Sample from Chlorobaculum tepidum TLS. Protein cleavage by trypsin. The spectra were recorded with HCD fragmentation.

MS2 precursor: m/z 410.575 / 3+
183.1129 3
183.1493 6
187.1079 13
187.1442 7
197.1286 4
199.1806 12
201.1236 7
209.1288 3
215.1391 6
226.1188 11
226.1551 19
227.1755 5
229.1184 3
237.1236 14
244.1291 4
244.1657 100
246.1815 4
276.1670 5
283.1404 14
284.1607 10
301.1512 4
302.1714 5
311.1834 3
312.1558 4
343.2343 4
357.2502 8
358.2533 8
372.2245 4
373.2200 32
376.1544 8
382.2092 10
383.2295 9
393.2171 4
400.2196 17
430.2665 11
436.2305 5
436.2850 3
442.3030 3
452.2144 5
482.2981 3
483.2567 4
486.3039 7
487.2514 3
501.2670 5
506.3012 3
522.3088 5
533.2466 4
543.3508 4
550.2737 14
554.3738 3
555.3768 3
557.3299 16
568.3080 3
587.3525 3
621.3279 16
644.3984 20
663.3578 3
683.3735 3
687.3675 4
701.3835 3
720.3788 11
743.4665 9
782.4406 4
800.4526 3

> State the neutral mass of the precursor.
(m/z − 1.00728) × 3 = 1228.703 Da.

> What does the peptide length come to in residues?
Its length is 12 residues.

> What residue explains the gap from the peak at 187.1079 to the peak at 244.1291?
Gap of 57.0212 observed, consistent with residue mass 57.0215 for glycine (G).

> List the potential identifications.
SVGDKVTISVPK
Confidence in the match: 99%

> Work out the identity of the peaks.
187.11 is b2 | 226.12 is b3-H2O | 226.16 is y2-H2O | 244.13 is b3 | 244.17 is y2 | 284.16 is int SVP | 301.15 is int GDK | 302.17 is int TIS | 343.23 is y3 | 400.22 is int VGDK | 430.27 is y4 | 436.29 is y8++ | 442.30 is int KVTI | 487.25 is b5 | 522.31 is y10++ | 543.35 is y5 | 568.31 is b6-H2O | 644.40 is y6 | 687.37 is b7 | 743.47 is y7 | 782.44 is b8-H2O | 800.45 is b8